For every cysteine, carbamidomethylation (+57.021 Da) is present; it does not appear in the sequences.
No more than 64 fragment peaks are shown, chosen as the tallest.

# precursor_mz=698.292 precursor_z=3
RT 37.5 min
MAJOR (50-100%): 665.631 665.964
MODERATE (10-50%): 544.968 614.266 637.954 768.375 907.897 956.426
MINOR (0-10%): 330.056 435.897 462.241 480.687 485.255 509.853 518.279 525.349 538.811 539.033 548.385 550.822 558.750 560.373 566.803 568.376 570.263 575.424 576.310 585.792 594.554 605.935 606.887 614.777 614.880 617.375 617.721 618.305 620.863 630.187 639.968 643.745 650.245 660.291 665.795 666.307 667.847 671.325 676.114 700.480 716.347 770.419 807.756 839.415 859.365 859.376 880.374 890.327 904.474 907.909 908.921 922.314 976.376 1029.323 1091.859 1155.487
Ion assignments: 485.255 = y3, 671.325 = y5, 768.375 = y6, 839.415 = y7, 859.376 = y14++, 907.897 = y15++, 956.426 = y16++, 637.954 = y16+++, 576.310 = b6-H3PO4, 614.266 = b11-H3PO4++, 665.631 = parent-H3PO4+++, 665.964 = parent-H3PO4+++ M+1
Peptide: T[+79.9663]PPGLQHEY[+79.9663]AAPADYFR
Estimated confidence: 0.99
PTMs: phosphorylation on T1 and phosphorylation on Y9 | Monoisotopic mass: 2091.8493 Da | Share of listed intensity explained: 49% | Taxon: Homo sapiens | Observed mass: 2091.854 Da | Order not shown by the fragments: G4-A10, A13-D14, Y15-R17

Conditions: Biological source: Homo sapiens. Recorded for this sample: strain: HEK293T; material: cell lysate; extract: TiO2 phosphopeptide enrichment. The peptides result from digestion with trypsin.